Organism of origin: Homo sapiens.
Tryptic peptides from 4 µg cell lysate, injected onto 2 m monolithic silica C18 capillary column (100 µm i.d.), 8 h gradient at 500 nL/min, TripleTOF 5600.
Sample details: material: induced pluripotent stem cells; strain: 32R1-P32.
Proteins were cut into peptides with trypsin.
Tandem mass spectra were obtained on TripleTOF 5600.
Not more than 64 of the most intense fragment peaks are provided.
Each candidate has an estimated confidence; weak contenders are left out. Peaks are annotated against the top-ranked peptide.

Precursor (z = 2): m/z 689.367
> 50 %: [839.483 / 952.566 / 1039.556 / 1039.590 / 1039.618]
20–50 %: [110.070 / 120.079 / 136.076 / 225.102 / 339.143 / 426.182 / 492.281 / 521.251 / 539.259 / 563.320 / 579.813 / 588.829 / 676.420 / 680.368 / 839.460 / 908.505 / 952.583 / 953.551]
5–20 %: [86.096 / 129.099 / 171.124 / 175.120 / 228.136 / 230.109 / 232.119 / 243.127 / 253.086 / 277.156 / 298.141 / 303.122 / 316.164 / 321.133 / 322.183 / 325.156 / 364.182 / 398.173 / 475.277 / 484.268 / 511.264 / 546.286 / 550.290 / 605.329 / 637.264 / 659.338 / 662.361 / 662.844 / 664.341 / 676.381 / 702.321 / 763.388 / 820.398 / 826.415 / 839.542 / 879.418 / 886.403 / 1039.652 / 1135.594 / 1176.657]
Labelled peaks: 86.10 is L/I immonium, 110.07 is H immonium, 120.08 is F immonium, 136.08 is Y immonium, 175.12 is y1, 277.16 is int. LY, 321.13 is b3-H2O, 322.18 is y2, 339.14 is b3, 511.26 is a5, 521.25 is b5-H2O, 539.26 is b5, 588.83 is y10^2, 676.42 is y6, 680.37 is p-H2O^2, 702.32 is b6, 839.48 is y7, 952.57 is y8, 1039.59 is y9, 1176.66 is y10
Top candidate: NSHSLYLAGIFR (confidence 99%)
Modifications: none; Formula: C63H96N18O17; Calculated monoisotopic mass: 1376.7201 Da; Explained intensity: 42%; Backbone bonds with an ion: 7 of 11; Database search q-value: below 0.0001; Protein's organism: Homo sapiens; Observed mass: 1376.719 Da; Residues the ladder does not order: N1-S2, L7-I10